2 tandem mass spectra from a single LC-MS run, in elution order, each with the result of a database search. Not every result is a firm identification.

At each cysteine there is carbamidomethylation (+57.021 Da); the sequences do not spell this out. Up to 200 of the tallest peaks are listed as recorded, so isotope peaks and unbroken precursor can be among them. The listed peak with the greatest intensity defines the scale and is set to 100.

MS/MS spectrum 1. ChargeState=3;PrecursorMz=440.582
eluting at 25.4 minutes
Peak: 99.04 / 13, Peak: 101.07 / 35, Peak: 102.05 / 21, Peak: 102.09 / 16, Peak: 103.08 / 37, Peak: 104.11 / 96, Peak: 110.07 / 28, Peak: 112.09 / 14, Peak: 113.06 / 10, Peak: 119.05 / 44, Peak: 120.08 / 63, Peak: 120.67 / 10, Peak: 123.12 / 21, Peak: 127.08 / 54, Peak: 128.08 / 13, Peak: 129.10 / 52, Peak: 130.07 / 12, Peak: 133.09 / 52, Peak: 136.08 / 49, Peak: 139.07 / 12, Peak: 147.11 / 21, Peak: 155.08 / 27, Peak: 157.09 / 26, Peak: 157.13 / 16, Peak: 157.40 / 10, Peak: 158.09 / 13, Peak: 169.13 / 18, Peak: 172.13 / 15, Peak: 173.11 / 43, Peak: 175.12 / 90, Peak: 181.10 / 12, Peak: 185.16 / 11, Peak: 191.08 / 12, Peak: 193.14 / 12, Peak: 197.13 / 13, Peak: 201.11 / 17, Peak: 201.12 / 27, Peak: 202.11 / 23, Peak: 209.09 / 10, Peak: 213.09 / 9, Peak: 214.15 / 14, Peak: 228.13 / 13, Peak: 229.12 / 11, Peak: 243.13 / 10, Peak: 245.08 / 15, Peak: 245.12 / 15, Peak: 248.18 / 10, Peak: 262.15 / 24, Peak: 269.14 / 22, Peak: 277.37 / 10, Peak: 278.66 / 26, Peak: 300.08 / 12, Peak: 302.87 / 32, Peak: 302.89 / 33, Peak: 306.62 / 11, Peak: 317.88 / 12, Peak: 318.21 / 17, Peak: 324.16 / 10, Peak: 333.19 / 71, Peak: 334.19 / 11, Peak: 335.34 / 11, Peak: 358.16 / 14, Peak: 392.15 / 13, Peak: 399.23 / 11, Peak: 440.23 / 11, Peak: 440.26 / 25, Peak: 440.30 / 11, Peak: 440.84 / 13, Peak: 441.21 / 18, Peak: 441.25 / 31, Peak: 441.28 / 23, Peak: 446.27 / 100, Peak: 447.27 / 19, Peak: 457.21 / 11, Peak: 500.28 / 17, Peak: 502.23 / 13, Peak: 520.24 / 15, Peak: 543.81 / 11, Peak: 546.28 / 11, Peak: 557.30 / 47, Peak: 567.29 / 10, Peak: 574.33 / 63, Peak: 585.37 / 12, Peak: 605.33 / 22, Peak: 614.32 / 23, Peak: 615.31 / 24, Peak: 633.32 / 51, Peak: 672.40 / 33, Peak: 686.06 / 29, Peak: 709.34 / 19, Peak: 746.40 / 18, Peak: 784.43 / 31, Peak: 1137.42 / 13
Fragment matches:
m/z 101.07: immonium Q
m/z 102.05: immonium E
m/z 112.09: immonium R-17
m/z 120.08: immonium F
m/z 158.09: y1-17
m/z 175.12: y1
m/z 245.12: y2-17
m/z 248.18: a2
m/z 262.15: y2
m/z 278.66: y5-18^2+
m/z 333.19: y3
m/z 334.19: y3 isotope
m/z 358.16: DEL internal
m/z 392.15: FDE internal
m/z 446.27: y4
m/z 447.27: y4 isotope
m/z 502.23: b4-18
m/z 520.24: b4
m/z 557.30: y5-17
m/z 574.33: y5
m/z 605.33: a5
m/z 615.31: b5-18
m/z 633.32: b5
m/z 746.40: b6
Proposed peptide: KFDELLQLASR - very high, 99%

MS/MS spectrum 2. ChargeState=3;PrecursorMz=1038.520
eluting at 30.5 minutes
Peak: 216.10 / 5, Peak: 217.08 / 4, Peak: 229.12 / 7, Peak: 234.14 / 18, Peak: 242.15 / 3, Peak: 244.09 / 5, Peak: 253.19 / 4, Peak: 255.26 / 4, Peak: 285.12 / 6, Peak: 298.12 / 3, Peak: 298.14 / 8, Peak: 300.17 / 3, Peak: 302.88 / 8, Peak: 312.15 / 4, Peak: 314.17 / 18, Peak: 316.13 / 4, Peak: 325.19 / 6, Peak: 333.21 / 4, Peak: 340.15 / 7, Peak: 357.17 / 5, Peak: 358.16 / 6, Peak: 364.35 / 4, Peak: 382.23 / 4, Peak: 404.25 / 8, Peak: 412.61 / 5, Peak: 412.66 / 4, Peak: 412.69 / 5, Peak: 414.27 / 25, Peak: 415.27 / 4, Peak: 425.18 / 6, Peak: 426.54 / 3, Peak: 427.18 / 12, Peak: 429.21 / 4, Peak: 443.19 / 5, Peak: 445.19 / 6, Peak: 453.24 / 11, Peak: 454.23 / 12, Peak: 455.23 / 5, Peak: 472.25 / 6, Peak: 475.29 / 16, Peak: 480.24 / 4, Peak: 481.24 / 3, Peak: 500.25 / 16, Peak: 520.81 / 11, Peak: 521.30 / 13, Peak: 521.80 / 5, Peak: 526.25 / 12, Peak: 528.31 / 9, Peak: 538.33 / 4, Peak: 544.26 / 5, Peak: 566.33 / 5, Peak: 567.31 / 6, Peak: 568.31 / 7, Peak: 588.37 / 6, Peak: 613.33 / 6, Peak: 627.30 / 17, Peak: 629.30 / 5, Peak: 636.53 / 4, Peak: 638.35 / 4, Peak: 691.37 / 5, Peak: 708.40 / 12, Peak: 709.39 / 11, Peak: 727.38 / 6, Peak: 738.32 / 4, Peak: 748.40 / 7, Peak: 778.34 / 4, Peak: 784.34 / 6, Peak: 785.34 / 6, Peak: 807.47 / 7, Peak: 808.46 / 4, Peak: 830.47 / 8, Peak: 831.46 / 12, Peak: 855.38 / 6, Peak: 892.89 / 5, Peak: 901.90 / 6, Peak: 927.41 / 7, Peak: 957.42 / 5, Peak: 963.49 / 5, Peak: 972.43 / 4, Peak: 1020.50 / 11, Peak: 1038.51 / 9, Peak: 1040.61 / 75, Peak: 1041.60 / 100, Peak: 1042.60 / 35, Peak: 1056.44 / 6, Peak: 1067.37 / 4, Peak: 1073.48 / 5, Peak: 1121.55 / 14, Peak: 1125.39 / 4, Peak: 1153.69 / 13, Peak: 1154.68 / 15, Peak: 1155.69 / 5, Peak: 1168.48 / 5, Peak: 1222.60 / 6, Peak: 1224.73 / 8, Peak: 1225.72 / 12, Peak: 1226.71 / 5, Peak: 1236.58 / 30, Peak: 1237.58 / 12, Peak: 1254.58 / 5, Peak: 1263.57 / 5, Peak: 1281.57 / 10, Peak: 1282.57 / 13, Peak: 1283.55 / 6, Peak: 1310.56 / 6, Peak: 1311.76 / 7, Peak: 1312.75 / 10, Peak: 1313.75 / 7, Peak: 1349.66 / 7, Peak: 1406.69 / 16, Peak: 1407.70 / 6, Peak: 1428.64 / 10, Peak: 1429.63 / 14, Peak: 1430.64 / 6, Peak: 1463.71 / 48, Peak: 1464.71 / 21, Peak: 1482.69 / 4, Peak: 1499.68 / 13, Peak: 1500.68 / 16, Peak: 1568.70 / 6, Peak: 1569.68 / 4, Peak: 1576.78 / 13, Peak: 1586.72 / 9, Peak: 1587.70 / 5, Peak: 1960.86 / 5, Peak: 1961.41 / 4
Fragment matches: none made
Proposed peptide: none found

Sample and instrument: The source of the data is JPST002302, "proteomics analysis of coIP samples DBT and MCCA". Sample organism: Mus musculus. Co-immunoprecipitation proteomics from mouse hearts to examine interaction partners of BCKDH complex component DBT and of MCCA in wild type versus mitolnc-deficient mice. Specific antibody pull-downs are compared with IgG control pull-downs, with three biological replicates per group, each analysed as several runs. Recorded for this sample: treatment: anti-MCCA antibody pull-down. Protein cleavage by trypsin. Instrument used: Q Exactive. Fragmentation used: HCD.